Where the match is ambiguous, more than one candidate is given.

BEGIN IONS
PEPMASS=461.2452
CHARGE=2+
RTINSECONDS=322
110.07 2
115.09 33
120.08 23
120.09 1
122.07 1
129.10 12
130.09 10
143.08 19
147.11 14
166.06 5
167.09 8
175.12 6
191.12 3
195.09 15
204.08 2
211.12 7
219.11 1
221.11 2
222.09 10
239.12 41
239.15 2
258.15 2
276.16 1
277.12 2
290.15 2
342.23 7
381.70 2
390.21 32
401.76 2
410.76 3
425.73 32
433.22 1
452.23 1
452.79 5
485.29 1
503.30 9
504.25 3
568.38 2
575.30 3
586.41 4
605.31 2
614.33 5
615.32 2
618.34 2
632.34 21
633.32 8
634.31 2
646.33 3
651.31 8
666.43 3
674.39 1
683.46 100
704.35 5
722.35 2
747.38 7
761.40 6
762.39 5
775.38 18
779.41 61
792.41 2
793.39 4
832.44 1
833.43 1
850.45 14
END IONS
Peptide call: AAFERAEK (confidence 99%)
PTMs: none
Formula: C40H64N12O13
Calculated mass: 920.4716 Da
Precursor error: +4.6 ppm
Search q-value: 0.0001
From protein: Glutamate-1-semialdehyde 2,1-aminomutase (hemL, A0A8S0Y379)
Peak labels: 779.41 (y6); 115.09 (a2); 390.21 (y6(2+)); 425.73 (y7(2+)); 120.08 (Imm-F); 632.34 (y5); 143.08 (b2); 775.38 (b7); 147.11 (y1); 850.45 (y7); 129.10 (y1-H2O); 130.09 (y1-NH3); 503.30 (y4); 747.38 (a7); 761.40 (y6-H2O); 614.33 (y5-H2O); 646.33 (b6); 575.30 (b5); 191.12 (int(AF-CO)); 258.15 (y2-H2O); 615.32 (y5-NH3); 618.34 (a6); 290.15 (b3); 277.12 (int(FE)); 485.29 (y4-H2O); 276.16 (y2); 452.23 (precursor-H2O(2+)); 219.11 (int(AF)); 433.22 (int(FER))

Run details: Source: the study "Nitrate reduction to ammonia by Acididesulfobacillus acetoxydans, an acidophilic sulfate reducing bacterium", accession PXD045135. The sample under study is from Acididesulfobacillus acetoxydans. Recorded for this sample: strain: DSM 29876; material: cells; medium: anoxic basal medium with glycerol and yeast extract; time: mid-exponential phase; treatment: sulfate as electron acceptor (20 mM sulfate). The proteins were cleaved with trypsin. Acquisition: HCD on Orbitrap Exploris 480.